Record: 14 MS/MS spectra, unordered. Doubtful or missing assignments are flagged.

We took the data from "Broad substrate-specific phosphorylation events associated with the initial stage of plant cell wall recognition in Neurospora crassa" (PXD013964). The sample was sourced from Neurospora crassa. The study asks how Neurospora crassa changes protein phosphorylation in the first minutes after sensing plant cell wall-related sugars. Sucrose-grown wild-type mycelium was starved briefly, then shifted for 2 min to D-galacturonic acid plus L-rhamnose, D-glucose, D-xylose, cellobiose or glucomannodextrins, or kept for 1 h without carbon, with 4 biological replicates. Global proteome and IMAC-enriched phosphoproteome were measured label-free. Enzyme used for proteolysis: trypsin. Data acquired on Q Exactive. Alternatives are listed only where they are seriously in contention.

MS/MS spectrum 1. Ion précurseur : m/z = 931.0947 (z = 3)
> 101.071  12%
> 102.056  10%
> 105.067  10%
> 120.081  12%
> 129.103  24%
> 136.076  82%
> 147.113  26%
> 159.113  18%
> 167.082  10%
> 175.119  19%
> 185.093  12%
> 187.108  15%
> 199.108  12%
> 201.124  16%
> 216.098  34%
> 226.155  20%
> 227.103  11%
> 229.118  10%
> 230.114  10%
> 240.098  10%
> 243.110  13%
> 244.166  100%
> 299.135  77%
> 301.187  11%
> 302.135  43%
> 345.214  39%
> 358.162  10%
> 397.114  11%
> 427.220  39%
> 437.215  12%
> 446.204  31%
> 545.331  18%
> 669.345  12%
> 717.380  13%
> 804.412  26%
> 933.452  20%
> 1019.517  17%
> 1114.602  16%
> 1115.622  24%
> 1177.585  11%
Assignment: SQT[Phospho]FPTLDLEYLNQQESGDSLTPK, 70%; S[Phospho]QTFPTLDLEYLNQQESGDSLTPK, 10%; SQTFPTLDLEY[Phospho]LNQQESGDSLTPK, 5%
Matched peaks (first sequence): 101.071: immonium Q; 102.056: immonium E; 120.081: immonium F; 129.103: y1-H2O+; 136.076: immonium Y; 147.113: y1+; 199.108: internal PT; 201.124: internal SL; 216.098: b2+; 226.155: y2-H2O+; 229.118: internal LD; 243.110: internal NQ; 244.166: y2+; 299.135: b3-H3PO4+; 345.214: y3+; 358.162: internal DLE; 397.114: b3+; 427.220: internal PTLD; 446.204: b4-H3PO4+; 545.331: y5+; 669.345: internal PTLDLE; 717.380: y7+; 804.412: y8+; 933.452: y9+

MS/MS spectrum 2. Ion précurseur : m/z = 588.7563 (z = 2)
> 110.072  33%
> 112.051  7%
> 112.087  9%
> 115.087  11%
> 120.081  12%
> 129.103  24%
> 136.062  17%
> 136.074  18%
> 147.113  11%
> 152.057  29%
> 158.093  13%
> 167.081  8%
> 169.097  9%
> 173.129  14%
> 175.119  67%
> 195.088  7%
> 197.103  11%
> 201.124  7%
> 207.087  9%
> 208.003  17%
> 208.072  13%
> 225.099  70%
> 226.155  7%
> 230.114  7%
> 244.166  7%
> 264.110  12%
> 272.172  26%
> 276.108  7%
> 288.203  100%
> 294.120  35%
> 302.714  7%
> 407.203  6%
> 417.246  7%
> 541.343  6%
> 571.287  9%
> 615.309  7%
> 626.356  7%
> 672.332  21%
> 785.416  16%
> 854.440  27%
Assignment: SHS[Phospho]IGPDDIR, 99%
Modified residues: phosphorylation on S3
Matched peaks: 110.072: immonium H; 112.087: immonium R-NH3; 158.093: y1-NH3+; 175.119: y1+; 197.103: a2+; 207.087: b2-H2O+; 225.099: b2+; 288.203: y2+; 294.120: b3-H3PO4+; 407.203: b4-H3PO4+; 615.309: y5+; 672.332: y6+; 785.416: y7+; 854.440: y8-H3PO4+

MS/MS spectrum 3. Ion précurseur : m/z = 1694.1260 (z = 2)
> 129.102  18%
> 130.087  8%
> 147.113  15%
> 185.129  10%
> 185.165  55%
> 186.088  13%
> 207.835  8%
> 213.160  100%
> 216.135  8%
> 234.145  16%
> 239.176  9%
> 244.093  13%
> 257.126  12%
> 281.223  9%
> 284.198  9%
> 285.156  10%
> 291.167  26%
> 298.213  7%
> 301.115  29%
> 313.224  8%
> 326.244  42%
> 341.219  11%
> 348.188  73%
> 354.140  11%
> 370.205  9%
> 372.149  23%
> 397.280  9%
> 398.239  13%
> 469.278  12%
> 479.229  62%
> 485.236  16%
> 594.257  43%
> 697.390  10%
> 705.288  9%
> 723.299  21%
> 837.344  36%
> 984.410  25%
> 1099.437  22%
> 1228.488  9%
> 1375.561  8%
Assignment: VILAGGADVDDDS[Phospho]EDDDDDFEDFNEDMGGSK, 99%
Modified residues: phosphorylation on S13
Matched peaks: 129.102: y1-H2O+; 130.087: y1-NH3+; 147.113: y1+; 185.129: internal LA; 185.165: a2+; 186.088: internal AGG; 213.160: b2+; 216.135: y2-H2O+; 234.145: y2+; 244.093: internal NE; 257.126: internal AGGA; 291.167: y3+; 298.213: internal ILA; 301.115: internal GGAD; 326.244: b3+; 348.188: y4+; 397.280: b4+; 479.229: y5+; 594.257: y6+; 697.390: b8+; 705.288: y7-H2O+; 723.299: y7+; 837.344: y8+; 984.410: y9+; 1099.437: y10+; 1228.488: y11+; 1375.561: y12+

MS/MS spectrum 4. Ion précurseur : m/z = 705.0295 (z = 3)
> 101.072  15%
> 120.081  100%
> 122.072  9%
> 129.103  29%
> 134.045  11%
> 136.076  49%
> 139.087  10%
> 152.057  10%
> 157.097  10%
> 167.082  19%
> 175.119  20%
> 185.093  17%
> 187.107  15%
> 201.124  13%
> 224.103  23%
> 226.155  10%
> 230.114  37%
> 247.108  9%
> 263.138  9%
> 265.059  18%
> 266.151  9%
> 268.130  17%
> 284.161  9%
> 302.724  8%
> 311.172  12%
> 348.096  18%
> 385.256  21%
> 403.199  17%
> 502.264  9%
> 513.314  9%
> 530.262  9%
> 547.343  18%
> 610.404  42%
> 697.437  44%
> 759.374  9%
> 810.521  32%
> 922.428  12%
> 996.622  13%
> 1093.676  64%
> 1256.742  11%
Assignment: S[Phospho]PTYVTQYPSVLSPKPLR, 95%
Modified residues: phosphorylation on S1
Matched peaks: 101.072: immonium Q; 136.076: immonium Y; 157.097: internal PS-CO; 167.082: b2-H3PO4+; 175.119: y1+; 185.093: internal PS; 187.107: internal SV; 201.124: internal VT; 226.155: internal PK; 230.114: internal TQ; 263.138: internal YV; 265.059: b2+; 266.151: internal PSV-H2O; 268.130: b3-H3PO4+; 284.161: internal PSV; 348.096: b3-H2O+; 385.256: y3+; 530.262: b5-H3PO4+; 547.343: y10++; 610.404: y5+; 697.437: y6+; 759.374: b7-H3PO4+; 810.521: y7+; 922.428: b8-H3PO4+; 996.622: y9+; 1093.676: y10+; 1256.742: y11+

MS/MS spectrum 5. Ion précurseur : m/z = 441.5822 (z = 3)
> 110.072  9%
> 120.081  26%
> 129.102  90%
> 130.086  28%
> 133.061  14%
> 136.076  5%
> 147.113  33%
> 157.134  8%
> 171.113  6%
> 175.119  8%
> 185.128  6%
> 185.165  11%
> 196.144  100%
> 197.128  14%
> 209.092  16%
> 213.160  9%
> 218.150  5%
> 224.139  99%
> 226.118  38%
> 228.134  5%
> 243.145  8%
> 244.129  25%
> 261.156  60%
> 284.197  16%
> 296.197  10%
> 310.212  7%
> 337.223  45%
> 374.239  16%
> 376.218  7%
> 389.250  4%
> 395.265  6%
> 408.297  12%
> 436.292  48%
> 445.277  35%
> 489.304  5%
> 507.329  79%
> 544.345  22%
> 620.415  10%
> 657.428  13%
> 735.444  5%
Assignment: KISTADAFISAAK, 90%
Modified residues: none
Matched peaks: 120.081: immonium F; 129.102: y1-H2O+; 130.086: y1-NH3+; 147.113: y1+; 218.150: y2+; 376.218: y4+; 489.304: y5+

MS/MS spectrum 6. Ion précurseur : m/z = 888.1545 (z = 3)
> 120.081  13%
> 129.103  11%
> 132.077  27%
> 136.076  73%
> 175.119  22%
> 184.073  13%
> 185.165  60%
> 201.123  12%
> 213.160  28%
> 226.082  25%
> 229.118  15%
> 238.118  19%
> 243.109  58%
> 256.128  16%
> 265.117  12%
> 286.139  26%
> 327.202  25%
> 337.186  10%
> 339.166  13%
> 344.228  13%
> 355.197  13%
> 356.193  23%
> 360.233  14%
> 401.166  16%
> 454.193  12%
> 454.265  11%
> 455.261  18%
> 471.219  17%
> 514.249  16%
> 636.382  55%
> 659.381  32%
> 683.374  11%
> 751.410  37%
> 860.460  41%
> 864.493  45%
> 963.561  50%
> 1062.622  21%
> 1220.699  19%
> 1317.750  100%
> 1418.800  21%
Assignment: LVNQLDIDGLYTPGTVVIDYLGKR, 99%
Modified residues: none
Matched peaks: 136.076: immonium Y; 175.119: y1+; 185.165: a2+; 201.123: internal TV; 213.160: b2+; 229.118: internal LD; 238.118: internal TPG-H2O; 243.109: internal NQ; 256.128: internal TPG; 265.117: internal YT; 286.139: internal IDG; 327.202: b3+; 355.197: internal PGTV; 356.193: internal NQL; 360.233: y3+; 401.166: internal DIDG; 454.265: internal PGTVV; 455.261: b4+; 471.219: internal NQLD; 636.382: y5+; 659.381: y12++; 683.374: b6+; 751.410: y6+; 864.493: y7+; 963.561: y8+; 1062.622: y9+; 1220.699: y11+; 1317.750: y12+; 1418.800: y13+

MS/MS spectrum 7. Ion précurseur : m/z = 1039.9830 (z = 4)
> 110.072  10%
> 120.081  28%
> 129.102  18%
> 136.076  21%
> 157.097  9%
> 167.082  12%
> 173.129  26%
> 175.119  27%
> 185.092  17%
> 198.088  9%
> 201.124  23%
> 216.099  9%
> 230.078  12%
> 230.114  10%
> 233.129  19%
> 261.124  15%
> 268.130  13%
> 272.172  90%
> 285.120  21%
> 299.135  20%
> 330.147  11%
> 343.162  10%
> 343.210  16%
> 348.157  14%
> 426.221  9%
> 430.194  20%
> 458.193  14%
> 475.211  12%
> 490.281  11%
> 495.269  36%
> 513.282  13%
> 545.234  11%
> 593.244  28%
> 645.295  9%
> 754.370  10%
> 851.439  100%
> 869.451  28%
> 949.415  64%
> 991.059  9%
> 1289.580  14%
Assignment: SLNDLDGGIGGFGFTGQHNPIAYNSPYSQSIPSTAPGS[Phospho]PR, 60%
Matched peaks: 110.072: immonium H; 120.081: immonium F; 136.076: immonium Y; 157.097: internal SP-CO; 167.082: internal SP-H2O; 173.129: a2+; 175.119: y1+; 185.092: internal SP; 198.088: internal SQ-H2O; 201.124: b2+; 216.099: internal SQ; 230.078: internal ND; 233.129: internal PY-CO; 261.124: internal PY; 272.172: y2+; 299.135: internal NSP; 330.147: internal SPY-H2O; 343.162: internal LND; 348.157: internal SPY; 426.221: y9-H3PO4++; 430.194: b4+; 475.211: y9++; 495.269: y5-H3PO4+; 593.244: y5+; 851.439: y9-H3PO4+; 949.415: y9+

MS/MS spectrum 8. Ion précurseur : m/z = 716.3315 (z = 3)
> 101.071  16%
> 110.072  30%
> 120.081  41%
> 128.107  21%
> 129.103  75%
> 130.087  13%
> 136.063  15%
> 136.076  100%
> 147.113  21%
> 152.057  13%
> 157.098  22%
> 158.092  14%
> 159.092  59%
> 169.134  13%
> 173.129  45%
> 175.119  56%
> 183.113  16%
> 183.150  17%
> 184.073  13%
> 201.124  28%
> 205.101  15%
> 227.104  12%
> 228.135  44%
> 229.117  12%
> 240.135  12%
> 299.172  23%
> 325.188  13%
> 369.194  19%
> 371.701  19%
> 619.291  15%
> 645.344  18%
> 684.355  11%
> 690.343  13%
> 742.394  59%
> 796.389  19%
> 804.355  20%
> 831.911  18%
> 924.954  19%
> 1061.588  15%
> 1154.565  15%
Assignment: VTWAPRDS[Phospho]PGPVNAYSHGR, 90%
Modified residues: phosphorylation on S8
Matched peaks: 110.072: immonium H; 136.076: immonium Y; 158.092: y1-NH3+; 159.092: immonium W; 173.129: a2+; 175.119: y1+; 183.113: b2-H2O+; 201.124: b2+; 369.194: y3+; 619.291: y5+; 690.343: y6+; 796.389: y15-H3PO4++; 831.911: y16-H3PO4++; 924.954: y17-H3PO4++; 1154.565: y11+

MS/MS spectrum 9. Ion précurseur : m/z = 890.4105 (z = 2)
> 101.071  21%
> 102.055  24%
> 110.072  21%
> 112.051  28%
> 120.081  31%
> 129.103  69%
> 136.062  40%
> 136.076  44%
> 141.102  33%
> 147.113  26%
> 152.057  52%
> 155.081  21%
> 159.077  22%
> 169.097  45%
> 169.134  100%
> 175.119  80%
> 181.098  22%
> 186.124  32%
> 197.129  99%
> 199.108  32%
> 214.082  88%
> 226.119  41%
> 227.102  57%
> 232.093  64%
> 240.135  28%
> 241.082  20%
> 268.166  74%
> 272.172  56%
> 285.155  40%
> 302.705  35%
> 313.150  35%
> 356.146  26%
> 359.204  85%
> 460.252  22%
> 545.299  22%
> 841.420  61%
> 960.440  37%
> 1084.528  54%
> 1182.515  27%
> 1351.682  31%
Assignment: SGSVPVAPELT[Phospho]SDTPSR, 45%; SGSVPVAPELTS[Phospho]DTPSR, 45%
Matched peaks (first sequence): 102.055: immonium E; 175.119: y1+; 214.082: b3-H2O+; 232.093: b3+; 268.166: internal PVA; 313.150: b4-H2O+; 359.204: y3+; 460.252: y4+; 841.420: precursor-H3PO4++; 1084.528: y10-H3PO4+; 1182.515: y10+; 1351.682: y13-H3PO4+

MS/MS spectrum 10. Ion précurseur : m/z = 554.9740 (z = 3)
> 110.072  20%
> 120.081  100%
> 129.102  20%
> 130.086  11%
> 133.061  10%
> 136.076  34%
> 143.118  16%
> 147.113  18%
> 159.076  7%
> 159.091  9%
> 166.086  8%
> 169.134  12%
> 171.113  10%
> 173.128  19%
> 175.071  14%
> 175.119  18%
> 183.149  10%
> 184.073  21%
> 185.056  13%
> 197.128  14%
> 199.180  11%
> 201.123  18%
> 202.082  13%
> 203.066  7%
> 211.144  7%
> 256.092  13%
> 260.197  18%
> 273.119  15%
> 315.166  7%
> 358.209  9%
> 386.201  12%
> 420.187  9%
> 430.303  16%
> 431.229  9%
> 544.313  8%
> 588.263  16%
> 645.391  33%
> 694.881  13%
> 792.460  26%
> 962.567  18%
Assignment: DSASNLLGLFSQGIIK, 99%
Modified residues: none
Matched peaks: 120.081: immonium F; 129.102: y1-H2O+; 130.086: y1-NH3+; 143.118: internal LG-CO; 147.113: y1+; 159.076: internal SA; 171.113: internal LG; 175.071: a2+; 184.073: internal SN-H2O; 185.056: b2-H2O+; 202.082: internal SN; 203.066: b2+; 256.092: b3-H2O+; 260.197: y2+; 273.119: internal ASN; 315.166: internal SNL; 386.201: internal ASNL; 420.187: internal FSQG; 430.303: y4+; 588.263: b6+; 645.391: y6+; 792.460: y7+; 962.567: y9+

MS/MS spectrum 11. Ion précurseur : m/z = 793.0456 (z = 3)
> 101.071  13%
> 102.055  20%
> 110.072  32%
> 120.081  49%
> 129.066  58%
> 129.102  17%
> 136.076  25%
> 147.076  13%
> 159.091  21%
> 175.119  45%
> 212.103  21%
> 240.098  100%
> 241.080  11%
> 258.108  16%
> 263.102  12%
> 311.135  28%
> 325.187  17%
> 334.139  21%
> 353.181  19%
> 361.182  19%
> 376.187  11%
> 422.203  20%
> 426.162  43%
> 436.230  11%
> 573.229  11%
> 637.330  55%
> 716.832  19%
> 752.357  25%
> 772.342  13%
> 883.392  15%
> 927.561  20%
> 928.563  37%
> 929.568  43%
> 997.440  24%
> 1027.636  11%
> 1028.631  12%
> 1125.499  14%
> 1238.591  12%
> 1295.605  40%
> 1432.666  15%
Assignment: EQADFLIQHGLQNMDYLGER, 99%
Modified residues: none
Matched peaks: 101.071: immonium Q; 102.055: a1+; 110.072: immonium H; 120.081: immonium F; 136.076: immonium Y; 175.119: y1+; 240.098: b2-H2O+; 241.080: b2-NH3+; 258.108: b2+; 263.102: internal DF; 311.135: b3-H2O+; 334.139: internal ADF; 361.182: y3+; 376.187: internal DFL; 426.162: b4-H2O+; 436.230: internal IQHG; 573.229: b5-H2O+; 637.330: y5+; 716.832: y12++; 752.357: y6+; 883.392: y7+; 997.440: y8+; 1125.499: y9+; 1238.591: y10+; 1295.605: y11+; 1432.666: y12+

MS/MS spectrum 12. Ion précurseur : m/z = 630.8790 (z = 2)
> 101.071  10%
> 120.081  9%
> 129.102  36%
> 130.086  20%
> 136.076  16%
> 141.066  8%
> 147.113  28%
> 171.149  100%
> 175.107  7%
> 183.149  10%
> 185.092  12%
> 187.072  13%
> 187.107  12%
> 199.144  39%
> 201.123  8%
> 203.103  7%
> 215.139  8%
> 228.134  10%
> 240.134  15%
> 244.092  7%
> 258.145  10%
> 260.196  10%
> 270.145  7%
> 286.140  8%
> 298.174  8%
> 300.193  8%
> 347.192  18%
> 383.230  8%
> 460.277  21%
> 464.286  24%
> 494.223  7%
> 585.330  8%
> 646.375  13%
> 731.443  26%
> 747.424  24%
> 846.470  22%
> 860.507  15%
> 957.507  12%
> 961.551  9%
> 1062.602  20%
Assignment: VVTTLTSVLAEK, 90%
Modified residues: none
Matched peaks: 129.102: y1-H2O+; 130.086: y1-NH3+; 147.113: y1+; 171.149: a2+; 175.107: internal TT-CO; 185.092: internal TT-H2O; 187.107: internal SV; 199.144: b2+; 201.123: internal VT; 203.103: internal TT; 215.139: internal TL; 258.145: y2-H2O+; 300.193: b3+; 347.192: y3+; 383.230: b4-H2O+; 460.277: y4+; 646.375: y6+; 747.424: y7+; 860.507: y8+; 961.551: y9+; 1062.602: y10+

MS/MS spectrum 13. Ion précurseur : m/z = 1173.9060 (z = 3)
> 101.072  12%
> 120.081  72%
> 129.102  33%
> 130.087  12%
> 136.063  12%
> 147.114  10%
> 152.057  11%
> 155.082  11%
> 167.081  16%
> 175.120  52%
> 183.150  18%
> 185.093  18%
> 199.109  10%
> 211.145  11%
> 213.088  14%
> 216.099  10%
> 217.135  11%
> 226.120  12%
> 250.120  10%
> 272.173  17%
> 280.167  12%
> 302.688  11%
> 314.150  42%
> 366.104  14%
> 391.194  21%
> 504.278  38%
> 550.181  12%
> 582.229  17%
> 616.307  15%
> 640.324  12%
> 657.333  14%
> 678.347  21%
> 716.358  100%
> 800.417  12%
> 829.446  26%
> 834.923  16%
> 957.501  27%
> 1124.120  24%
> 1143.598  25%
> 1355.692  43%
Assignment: TT[Phospho]PSFGAGVLASQQPLPTSPFPDSVQLPDITDR, 50%; TTPSFGAGVLASQQPLPTS[Phospho]PFPDSVQLPDITDR, 25%; T[Phospho]TPSFGAGVLASQQPLPTSPFPDSVQLPDITDR, 10%
Matched peaks (first sequence): 101.072: immonium Q; 120.081: immonium F; 175.120: y1+; 183.150: internal PL-CO; 185.093: b2-H3PO4+; 199.109: internal PT; 211.145: internal PL; 213.088: internal PD; 216.099: internal SQ; 226.120: internal QP; 366.104: internal T[Phospho]PS; 391.194: y3+; 504.278: y4+; 678.347: y12++; 716.358: y6+; 800.417: y14++; 829.446: y7+; 834.923: y15-H2O++; 957.501: y8+; 1143.598: y10+; 1355.692: y12+

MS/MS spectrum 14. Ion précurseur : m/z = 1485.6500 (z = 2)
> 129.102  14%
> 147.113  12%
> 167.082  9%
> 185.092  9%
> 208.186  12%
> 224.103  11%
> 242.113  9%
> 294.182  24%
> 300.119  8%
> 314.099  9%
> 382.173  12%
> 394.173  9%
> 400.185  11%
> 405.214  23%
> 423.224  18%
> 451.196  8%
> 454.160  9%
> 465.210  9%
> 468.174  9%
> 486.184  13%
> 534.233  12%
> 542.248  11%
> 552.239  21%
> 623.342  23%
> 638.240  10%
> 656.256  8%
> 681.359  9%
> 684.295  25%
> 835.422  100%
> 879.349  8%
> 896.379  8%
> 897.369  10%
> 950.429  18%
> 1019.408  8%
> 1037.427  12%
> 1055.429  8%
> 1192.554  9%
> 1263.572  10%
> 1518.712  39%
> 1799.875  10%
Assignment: EDSATTS[Phospho]PGSASPALPSAANQDPDSIEFK, 35%; EDSATTSPGSAS[Phospho]PALPSAANQDPDSIEFK, 30%; EDSATTSPGS[Phospho]ASPALPSAANQDPDSIEFK, 5%; EDS[Phospho]ATTSPGSASPALPSAANQDPDSIEFK, 5%
Matched peaks (first sequence): 129.102: y1-H2O+; 147.113: y1+; 167.082: internal SP-H2O; 185.092: internal SP; 224.103: internal PGS-H2O; 242.113: internal PGS; 294.182: y2+; 300.119: internal PDS; 314.099: b3-H2O+; 400.185: internal PGSAS; 405.214: y3-H2O+; 423.224: y3+; 486.184: b5-H2O+; 542.248: internal PDSIE; 623.342: y5+; 835.422: y7+; 1192.554: y10+; 1518.712: y14+; 1799.875: y17+